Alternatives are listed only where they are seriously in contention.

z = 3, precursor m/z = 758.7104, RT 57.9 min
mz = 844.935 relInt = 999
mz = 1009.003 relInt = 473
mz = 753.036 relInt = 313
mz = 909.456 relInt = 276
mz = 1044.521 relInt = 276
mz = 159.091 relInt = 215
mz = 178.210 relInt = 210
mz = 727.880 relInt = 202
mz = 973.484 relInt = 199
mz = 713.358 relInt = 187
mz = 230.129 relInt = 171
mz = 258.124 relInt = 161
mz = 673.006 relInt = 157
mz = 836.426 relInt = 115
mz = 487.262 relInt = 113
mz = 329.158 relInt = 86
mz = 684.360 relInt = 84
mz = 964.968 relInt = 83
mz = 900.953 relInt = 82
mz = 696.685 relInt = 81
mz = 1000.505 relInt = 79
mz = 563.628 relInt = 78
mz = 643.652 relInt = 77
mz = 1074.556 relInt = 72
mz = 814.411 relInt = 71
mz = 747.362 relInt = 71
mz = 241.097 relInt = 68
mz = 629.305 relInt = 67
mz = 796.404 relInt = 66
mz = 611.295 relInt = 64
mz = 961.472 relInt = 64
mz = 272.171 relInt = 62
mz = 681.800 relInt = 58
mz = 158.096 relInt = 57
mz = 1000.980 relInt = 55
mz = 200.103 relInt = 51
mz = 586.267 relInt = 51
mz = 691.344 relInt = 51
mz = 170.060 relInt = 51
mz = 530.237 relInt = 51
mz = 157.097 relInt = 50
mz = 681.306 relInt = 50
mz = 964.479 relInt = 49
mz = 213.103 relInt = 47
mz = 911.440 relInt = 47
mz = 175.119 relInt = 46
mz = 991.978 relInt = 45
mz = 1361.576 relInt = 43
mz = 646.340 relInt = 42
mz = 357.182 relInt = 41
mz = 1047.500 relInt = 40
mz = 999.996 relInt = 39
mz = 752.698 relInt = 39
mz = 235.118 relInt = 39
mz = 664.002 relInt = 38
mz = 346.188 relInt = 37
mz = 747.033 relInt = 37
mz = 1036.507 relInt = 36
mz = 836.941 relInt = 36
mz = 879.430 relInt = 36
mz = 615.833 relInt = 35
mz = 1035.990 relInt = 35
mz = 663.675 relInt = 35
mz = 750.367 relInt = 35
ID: WAAQEPHSHRIFTPETNPR
Estimated confidence: very strong
Could also be: none close
Formula: C101H148N32O29
Cleavages seen: 16 of 18
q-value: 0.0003
From protein: Plasminogen (PLG, P12545)
Observed mass: 2273.109 Da
Specificity: one end was not made by the enzyme
Ions assigned:
ion	m/z
y14++	844.935
y17++	1009.003
precursor-NH3+++	753.036
y15++	909.456
y18++	1044.521
imm W	159.091
y12++	727.880
y16++	973.484
y6	713.358
a2	230.129
b2	258.124
y17+++	673.006
y14-NH3++	836.426
y4	487.262
b3	329.158
y11++	684.360
y16-NH3++	964.968
y18+++	696.685
y17-H2O++ M+1	1000.505
y9	1074.556
y7	814.411
y13++	796.404
y8	961.472
y2	272.171
internal-AQ	200.103
b5	586.267
y16-H2O++	964.479
y1	175.119
y6++	357.182
y17-H2O++	999.996
internal-PH	235.118
y10++	615.833

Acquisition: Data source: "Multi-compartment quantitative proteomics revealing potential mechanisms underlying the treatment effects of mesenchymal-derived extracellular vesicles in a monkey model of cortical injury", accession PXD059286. Species of origin: Macaca mulatta. Conditions of this sample: material: depleted plasma; health: cortical injury of primary motor cortex; time: 14 days after injury (before second infusion). Digestion enzyme: trypsin. Precursors were fragmented using HCD; instrument: Orbitrap Fusion Lumos.